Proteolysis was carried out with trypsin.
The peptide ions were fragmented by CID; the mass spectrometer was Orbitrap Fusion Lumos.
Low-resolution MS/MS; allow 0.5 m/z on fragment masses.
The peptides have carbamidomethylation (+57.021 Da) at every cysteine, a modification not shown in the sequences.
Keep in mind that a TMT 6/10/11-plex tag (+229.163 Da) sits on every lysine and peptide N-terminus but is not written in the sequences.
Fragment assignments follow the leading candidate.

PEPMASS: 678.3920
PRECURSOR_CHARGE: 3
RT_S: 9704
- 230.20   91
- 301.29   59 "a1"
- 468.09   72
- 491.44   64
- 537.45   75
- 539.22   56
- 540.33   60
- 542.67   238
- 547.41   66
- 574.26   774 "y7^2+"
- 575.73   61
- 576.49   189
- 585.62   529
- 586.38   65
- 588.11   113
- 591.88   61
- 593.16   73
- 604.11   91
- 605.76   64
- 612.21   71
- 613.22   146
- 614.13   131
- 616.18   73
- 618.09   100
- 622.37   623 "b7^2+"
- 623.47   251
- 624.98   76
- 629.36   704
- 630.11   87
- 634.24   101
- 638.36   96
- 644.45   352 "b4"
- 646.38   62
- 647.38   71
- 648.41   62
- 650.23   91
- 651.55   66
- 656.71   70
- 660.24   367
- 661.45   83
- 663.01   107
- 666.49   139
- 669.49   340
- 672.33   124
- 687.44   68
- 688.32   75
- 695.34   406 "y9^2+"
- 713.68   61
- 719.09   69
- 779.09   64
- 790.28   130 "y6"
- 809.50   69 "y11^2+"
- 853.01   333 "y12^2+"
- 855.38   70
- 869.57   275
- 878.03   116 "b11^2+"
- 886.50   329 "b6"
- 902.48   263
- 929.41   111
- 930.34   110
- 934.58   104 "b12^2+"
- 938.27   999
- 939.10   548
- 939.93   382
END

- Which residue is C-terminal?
  F (phenylalanine).

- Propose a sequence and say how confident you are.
  1) VSVEIEKPREELF, confident

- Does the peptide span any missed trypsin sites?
  The missed-cleavage count is 1, with no cut after R9.

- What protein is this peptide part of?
  Ketohexokinase (Khk, Q02974), residues 168 to 180 (other genes whose proteins hold it: 1).

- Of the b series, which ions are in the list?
  b4, b6, b7, b11 and b12.

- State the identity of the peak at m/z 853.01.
  The peak at m/z 853.01 is y12^2+: the last 12 residues (SVEIEKPREELF), charge 2+.